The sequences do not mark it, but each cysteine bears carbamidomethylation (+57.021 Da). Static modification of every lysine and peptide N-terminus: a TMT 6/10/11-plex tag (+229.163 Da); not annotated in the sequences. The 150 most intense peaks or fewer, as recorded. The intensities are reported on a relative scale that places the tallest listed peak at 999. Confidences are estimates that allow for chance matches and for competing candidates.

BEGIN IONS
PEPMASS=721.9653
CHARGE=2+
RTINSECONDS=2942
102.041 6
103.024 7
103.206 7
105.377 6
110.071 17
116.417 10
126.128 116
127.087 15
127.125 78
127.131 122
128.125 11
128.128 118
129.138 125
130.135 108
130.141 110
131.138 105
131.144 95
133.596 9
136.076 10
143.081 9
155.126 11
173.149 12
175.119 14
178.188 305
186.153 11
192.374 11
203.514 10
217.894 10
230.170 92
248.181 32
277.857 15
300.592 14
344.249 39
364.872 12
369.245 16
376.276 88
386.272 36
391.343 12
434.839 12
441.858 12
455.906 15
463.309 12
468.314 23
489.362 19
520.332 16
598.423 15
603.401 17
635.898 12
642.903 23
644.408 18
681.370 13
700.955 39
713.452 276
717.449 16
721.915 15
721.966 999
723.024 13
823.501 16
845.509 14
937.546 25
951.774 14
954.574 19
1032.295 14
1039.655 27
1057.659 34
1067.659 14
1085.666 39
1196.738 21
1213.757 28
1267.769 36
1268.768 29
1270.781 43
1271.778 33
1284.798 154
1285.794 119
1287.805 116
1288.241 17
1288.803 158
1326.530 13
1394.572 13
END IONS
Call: RVIQNNLK - firm, 99%
Mods: only the fixed ones; Molecular formula: C58[13C]8H117N17[15N]2O16; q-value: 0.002; Protein's organism: Homo sapiens; Stretches of unproven order: V2-I3
Annotated peaks: 376.28 y1+, 489.36 y2+, 603.40 y3+, 717.45 y4+, 845.51 y5+, 1057.66 y7+, 386.27 b1+, 598.42 b3+, 954.57 b6+, 1067.66 b7+, 468.31 b2-NH3+, 823.50 b5-NH3+, 937.55 b6-NH3+, 1039.66 a7+, 713.45 precursor-NH3++, 721.97 precursor++, 230.17 tag ion, 126.13 reporter, 127.13 reporter, 127.13 reporter, 128.13 reporter, 128.13 reporter, 129.14 reporter, 130.14 reporter, 130.14 reporter, 131.14 reporter, 131.14 reporter

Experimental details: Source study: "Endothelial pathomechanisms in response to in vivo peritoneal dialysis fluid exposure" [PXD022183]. The sample was prepared from Homo sapiens. Digest: trypsin. Instrument used: Q Exactive. Fragmentation used: HCD.